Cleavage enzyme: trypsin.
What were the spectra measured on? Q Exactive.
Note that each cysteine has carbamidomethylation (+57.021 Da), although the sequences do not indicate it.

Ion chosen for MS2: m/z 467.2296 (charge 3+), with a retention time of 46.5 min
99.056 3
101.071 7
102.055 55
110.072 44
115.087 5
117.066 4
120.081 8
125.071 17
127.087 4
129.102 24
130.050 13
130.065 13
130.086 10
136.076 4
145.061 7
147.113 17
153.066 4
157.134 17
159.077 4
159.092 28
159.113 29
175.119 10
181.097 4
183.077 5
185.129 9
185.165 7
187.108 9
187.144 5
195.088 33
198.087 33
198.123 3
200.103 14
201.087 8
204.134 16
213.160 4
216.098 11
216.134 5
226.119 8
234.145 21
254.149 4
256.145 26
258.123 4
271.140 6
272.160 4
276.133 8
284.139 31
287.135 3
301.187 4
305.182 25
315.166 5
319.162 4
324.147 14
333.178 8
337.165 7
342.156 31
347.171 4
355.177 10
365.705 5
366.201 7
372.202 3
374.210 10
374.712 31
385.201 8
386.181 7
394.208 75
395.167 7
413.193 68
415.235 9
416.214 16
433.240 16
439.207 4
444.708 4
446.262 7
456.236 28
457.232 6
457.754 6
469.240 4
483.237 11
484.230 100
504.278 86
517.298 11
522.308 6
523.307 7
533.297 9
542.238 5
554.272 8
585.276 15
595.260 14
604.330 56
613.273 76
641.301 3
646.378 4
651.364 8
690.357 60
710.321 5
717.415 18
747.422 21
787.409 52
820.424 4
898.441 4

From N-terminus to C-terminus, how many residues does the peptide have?
Peptide length = 13 residues.

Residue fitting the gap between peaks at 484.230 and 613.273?
Observed difference: 129.043. Matching residue: glutamate (E). Residue mass: 129.043.

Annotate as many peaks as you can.
147.113 y1 +K | 234.145 y2 +S | 305.182 y3 +A | 433.240 y4 +Q | 504.278 y5 +A | 690.357 y6 +W | 787.409 y7 +P | 394.208 y7 2+ | 195.088 b2 +HG | 342.156 b3 +F | 413.193 b4 +A | 484.230 b5 +A | 613.273 b6 +E | 710.321 b7 +P | 129.102 y1-H2O | 130.086 y1-NH3 | 216.134 y2-H2O | 416.214 y4-NH3 | 337.165 y6-NH3 2+ | 385.201 y7-H2O 2+ | 898.441 y8-H2O | 324.147 b3-H2O | 595.260 b6-H2O | 456.236 a5 | 585.276 a6 | 159.077 int(AS) | 183.077 int(AE-H2O) | 200.103 int(AQ) | 201.087 int(AE) | 256.145 int(PW-CO) | 258.123 int(WA) | 271.140 int(AQA) | 276.133 int(GFA) | 284.139 int(PW) | 287.135 int(QAS) | 347.171 int(GFAA) | 355.177 int(PWA) | 386.181 int(WAQ) | 483.237 int(PWAQ) | 554.272 int(PWAQA) | 641.301 int(PWAQAS) | 101.071 immonium Q | 102.055 immonium E | 110.072 immonium H | 120.081 immonium F | 159.092 immonium W

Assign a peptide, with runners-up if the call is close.
1. HGFAAEPWAQASK (confidence 99%)

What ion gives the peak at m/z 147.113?
m/z 147.113 is identified as y1, representing the last residue (K), charge 1+.